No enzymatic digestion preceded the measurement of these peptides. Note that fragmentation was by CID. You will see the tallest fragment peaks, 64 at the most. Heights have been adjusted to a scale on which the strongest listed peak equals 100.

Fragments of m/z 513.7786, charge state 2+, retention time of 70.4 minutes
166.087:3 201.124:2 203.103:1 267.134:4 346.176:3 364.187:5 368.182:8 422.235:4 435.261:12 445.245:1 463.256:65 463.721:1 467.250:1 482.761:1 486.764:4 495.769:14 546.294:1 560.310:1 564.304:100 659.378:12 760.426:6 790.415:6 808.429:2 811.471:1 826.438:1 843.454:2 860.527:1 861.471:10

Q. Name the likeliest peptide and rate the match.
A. VTYVPVTTF [99%]

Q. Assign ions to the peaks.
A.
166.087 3 y_1+
201.124 2 b_2+
203.103 1 internal TT
267.134 4 y_2+
346.176 3 b_3-H2O+
364.187 5 b_3+
368.182 8 y_3+
422.235 4 ?
435.261 12 a_4+
445.245 1 b_4-H2O+
463.256 65 b_4+
463.721 1 ?
467.250 1 y_4+
482.761 1 ?
486.764 4 ?
495.769 14 ?
546.294 1 y_5-H2O+
560.310 1 b_5+
564.304 100 y_5+
659.378 12 b_6+
760.426 6 b_7+
790.415 6 ?
808.429 2 y_7-H2O+
811.471 1 ?
826.438 1 y_7+
843.454 2 ?
860.527 1 ?
861.471 10 b_8+

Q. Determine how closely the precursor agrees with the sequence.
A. From the calculated m/z, 513.7790, an error of -0.7 ppm follows.

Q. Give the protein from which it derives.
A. Large ribosomal subunit protein eL31 (RPL31, P62899), residues 106 to 114.